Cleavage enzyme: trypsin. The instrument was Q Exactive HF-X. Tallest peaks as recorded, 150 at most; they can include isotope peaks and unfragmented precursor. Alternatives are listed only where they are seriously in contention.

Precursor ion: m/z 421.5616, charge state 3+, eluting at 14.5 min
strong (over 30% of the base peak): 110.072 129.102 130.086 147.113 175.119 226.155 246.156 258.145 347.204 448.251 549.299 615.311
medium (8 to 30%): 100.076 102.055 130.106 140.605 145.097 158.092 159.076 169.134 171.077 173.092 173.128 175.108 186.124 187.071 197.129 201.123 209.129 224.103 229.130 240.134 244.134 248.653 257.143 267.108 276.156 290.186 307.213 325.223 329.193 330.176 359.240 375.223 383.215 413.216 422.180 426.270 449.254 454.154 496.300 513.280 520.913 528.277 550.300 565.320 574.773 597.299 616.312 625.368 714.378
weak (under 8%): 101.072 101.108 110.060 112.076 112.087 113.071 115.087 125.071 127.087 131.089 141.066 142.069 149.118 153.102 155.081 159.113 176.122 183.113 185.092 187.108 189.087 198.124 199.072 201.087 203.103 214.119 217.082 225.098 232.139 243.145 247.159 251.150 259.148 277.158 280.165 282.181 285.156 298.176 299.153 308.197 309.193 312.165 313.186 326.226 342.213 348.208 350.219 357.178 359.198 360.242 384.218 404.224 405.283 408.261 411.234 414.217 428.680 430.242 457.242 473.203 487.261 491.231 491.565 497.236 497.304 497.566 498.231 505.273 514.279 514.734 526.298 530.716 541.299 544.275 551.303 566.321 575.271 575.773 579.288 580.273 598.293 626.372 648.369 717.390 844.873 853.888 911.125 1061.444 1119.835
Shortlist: {"KNVDASVTTTAR": 0.99}
Formula: C51H91N17O20
Monoisotopic mass: 1261.6626 Da
Error: +0.3 ppm
Intensity explained: 33%
Bonds covered: 10 of 11
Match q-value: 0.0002
What each peak is: 101.108 = a1 | 112.087 = imm. R-NH3 | 113.071 = b2-H2O++ | 158.092 = y1-NH3 | 175.119 = y1 | 176.122 = y1 isotope | 229.130 = y2-NH3 | 240.134 = ASV-H2O internal | 243.145 = b2 | 246.156 = y2 | 247.159 = y2 isotope | 258.145 = ASV internal | 259.148 = ASV internal isotope | 299.153 = b6-H2O++ | 329.193 = y3-H2O | 330.176 = y3-NH3 | 342.213 = b3 | 347.204 = y3 | 348.208 = y3 isotope | 359.198 = y7-H2O++ | 430.242 = y4-H2O | 448.251 = y4 | 449.254 = y4 isotope | 457.242 = b4 | 528.277 = b5 | 549.299 = y5 | 550.300 = y5 isotope | 551.303 = y5 2nd isotope | 597.299 = b6-H2O | 615.311 = b6 | 616.312 = b6 isotope | 648.369 = y6 | 714.378 = b7 | 717.390 = y7-H2O